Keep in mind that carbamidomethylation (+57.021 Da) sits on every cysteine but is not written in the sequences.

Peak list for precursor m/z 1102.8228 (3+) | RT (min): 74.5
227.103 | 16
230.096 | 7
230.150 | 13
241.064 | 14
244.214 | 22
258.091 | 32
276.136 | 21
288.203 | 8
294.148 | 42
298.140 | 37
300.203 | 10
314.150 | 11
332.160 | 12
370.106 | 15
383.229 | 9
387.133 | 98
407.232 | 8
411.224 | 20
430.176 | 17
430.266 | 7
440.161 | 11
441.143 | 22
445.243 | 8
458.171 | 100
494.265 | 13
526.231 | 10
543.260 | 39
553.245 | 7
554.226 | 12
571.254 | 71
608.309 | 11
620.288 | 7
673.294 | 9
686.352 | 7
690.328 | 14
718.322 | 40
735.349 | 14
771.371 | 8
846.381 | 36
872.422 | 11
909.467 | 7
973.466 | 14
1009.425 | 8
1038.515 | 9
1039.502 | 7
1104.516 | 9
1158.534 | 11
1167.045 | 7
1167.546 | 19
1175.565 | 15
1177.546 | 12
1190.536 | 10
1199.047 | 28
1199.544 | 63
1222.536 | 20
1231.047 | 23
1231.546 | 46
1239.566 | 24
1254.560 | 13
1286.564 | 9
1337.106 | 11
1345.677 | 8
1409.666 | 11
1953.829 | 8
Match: CPEALFQPSFLGM(ox)ECNGIHETTYNSIM(ox)K
Conf.: 99%
Alternatives: n/a
Mass error: -1.1 ppm
Share of listed intensity explained: 79%
Backbone bonds with an ion: 15 of 27
Observed mass: 3305.447 Da
Residues whose order the peaks leave open: C1-P2, P8-N16, G17-I18, H19-E20, M27-K28
Peaks accounted for:
m/z 227.103: internal PE
m/z 230.096: a(2)
m/z 230.150: y(2)-CH4SO
m/z 258.091: b(2)
m/z 276.136: y(2)-H2O
m/z 294.148: y(2)
m/z 298.140: internal PEA
m/z 314.150: internal PSF-H2O
m/z 332.160: internal PSF
m/z 387.133: b(3)
m/z 407.232: y(3)
m/z 411.224: internal PEAL
m/z 430.176: a(4)
m/z 430.266: y(4)-CH4SO
m/z 440.161: b(4)-H2O
m/z 445.243: internal PSFL
m/z 458.171: b(4)
m/z 494.265: y(4)
m/z 543.260: a(5)
m/z 553.245: b(5)-H2O
m/z 571.254: b(5)
m/z 608.309: y(5)
m/z 620.288: y(10)²⁺
m/z 686.352: internal PEALFQ
m/z 690.328: a(6)
m/z 718.322: b(6)
m/z 771.371: y(6)
m/z 846.381: b(7)
m/z 872.422: y(7)
m/z 909.467: y(8)-CH4SO
m/z 973.466: y(8)
m/z 1038.515: y(9)-CH4SO
m/z 1175.565: y(10)-CH4SO
m/z 1199.047: y(21)-CH4SO²⁺
m/z 1199.544: y(21)-CH4SO²⁺ iso1
m/z 1222.536: y(10)-NH3
m/z 1231.047: y(21)²⁺
m/z 1231.546: y(21)²⁺ iso1
m/z 1239.566: y(10)
m/z 1286.564: y(22)-NH3²⁺
m/z 1345.677: y(12)-CH4SO
m/z 1409.666: y(12)

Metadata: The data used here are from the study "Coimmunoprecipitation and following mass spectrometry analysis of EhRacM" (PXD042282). The biological material was derived from Entamoeba histolytica HM-1:IMSS. Sample details: strain: HM-1:IMSS; material: trophozoites; genotype: empty vector (pEhEx-HA mock); treatment: DSP crosslinking; medium: BIS medium; extract: anti-HA co-immunoprecipitation eluate. The digestion used trypsin. Run on Orbitrap Fusion Lumos.